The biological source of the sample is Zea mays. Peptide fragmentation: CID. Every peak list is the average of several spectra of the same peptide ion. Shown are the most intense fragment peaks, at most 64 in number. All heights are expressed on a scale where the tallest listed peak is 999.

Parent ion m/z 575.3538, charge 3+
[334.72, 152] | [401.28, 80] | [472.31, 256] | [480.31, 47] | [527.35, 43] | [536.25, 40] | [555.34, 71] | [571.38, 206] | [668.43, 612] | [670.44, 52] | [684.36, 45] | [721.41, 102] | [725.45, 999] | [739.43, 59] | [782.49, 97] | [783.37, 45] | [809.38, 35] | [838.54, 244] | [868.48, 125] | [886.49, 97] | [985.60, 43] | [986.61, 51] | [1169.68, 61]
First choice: LLASLGPSFLGPVAILR
Est. probability: 99%
PTMs: none
Molecular formula: C82H138N20O20
Monoisotopic mass: 1723.0396 Da
Intensity explained: 91%
Bond coverage: 8 of 16
Peak annotations: 334.72 (y6(2+)) | 401.28 (y3) | 472.31 (y4) | 480.31 (b5-18) | 527.35 (a6) | 555.34 (b6) | 571.38 (y5) | 668.43 (y6) | 721.41 (b8-18) | 725.45 (y7) | 739.43 (b8) | 838.54 (y8) | 868.48 (b9-18) | 886.49 (b9) | 985.60 (y9) | 986.61 (y9 M+1) | 1169.68 (y11)